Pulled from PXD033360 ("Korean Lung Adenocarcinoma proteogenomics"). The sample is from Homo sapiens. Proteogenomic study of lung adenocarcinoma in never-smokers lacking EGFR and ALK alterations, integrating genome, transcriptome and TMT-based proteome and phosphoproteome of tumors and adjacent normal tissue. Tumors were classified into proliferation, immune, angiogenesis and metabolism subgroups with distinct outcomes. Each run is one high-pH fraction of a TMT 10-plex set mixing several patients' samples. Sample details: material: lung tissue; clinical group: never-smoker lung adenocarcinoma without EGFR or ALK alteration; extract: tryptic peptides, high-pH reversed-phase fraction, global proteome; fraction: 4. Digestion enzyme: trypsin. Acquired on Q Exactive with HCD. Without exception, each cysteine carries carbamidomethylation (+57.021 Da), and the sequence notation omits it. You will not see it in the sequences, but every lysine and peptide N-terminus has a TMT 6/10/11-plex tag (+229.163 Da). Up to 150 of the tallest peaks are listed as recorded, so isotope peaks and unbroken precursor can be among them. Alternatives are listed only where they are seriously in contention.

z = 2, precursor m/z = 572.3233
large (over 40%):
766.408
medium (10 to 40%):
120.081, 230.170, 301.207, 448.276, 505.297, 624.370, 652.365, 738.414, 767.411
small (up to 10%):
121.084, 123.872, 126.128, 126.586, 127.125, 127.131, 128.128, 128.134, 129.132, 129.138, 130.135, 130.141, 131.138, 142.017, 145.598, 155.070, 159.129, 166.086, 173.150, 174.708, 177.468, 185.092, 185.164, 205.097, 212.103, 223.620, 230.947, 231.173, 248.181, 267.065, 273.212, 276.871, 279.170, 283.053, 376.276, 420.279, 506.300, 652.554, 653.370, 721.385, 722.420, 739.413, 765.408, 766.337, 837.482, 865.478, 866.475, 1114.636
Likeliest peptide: AFGFNVLF, almost certain
Modified residues: only the fixed ones
Chemical formula: C55[13C]4H83N10[15N]O12
Calculated mass: 1142.6327 Da
Precursor error: -0.6 ppm
Intensity explained: 91%
Order taken from the database: none
Fragment assignments: 120.081 imm F | 121.084 imm F 13C | 126.128 reporter ion | 127.125 reporter ion | 127.131 reporter ion | 128.128 reporter ion | 128.134 reporter ion | 129.132 reporter ion | 129.138 reporter ion | 130.135 reporter ion | 130.141 reporter ion | 131.138 reporter ion | 166.086 y1 | 205.097 FG internal | 230.170 whole tag | 231.173 whole tag 13C | 273.212 a1 | 279.170 y2 | 301.207 b1 | 420.279 a2 | 448.276 b2 | 505.297 b3 | 506.300 b3 13C | 624.370 a4 | 652.365 b4 | 653.370 b4 13C | 738.414 a5 | 739.413 a5 13C | 766.408 b5 | 767.411 b5 13C | 837.482 a6 | 865.478 b6 | 866.475 b6 13C